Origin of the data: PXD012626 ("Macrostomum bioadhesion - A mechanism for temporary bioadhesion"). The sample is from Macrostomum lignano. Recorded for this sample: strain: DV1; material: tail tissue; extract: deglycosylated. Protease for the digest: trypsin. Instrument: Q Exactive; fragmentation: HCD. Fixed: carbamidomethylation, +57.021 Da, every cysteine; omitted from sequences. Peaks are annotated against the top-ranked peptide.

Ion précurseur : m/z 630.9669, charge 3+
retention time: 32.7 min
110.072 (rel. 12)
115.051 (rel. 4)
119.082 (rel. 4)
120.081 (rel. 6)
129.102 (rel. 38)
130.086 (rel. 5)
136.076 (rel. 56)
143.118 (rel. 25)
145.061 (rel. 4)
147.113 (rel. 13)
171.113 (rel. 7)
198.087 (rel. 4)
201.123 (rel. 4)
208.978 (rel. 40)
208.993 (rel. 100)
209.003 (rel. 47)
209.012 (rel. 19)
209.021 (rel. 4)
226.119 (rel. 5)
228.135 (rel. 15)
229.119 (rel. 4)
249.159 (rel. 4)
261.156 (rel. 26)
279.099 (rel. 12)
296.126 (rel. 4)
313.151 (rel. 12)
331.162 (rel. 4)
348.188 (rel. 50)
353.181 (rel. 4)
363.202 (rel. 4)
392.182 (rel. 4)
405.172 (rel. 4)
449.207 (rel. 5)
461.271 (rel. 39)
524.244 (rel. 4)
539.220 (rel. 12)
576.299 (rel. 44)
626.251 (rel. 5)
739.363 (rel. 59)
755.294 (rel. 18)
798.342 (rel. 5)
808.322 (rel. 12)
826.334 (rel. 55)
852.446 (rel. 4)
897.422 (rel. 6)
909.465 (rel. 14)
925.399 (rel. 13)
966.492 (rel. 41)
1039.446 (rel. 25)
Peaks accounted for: y_1+ 147.113, y_2+ 261.156, y_3+ 348.188, y_4+ 461.271, y_5+ 576.299, y_6+ 739.363, y_7+ 852.446, y_8+ 909.465, y_9+ 966.492, b_2+ 145.061, b_6+ 539.220, b_7+ 626.251, b_8+ 755.294, b_9+ 826.334, b_10+ 925.399, b_12+ 1039.446, y_1-H2O+ 129.102, y_1-NH3+ 130.086, y_3-NH3+ 331.162, b_3-H2O+ 198.087, b_9-H2O+ 808.322, a_9+ 798.342, int(GG) 115.051, int(AV-CO) 143.118, int(AV) 171.113, int(IS) 201.123, int(AVG) 228.135, int(DI) 229.119, int(YD) 279.099, int(LYD) 392.182, int(GLYD) 449.207, H immonium 110.072, Y immonium 136.076
Peptide call: GSAGEHSEAVGGLYDISNK (confidence 0.99)
Monoisotopic mass: 1889.8755 Da | Mass error: +1.8 ppm | Share of listed intensity explained: 71%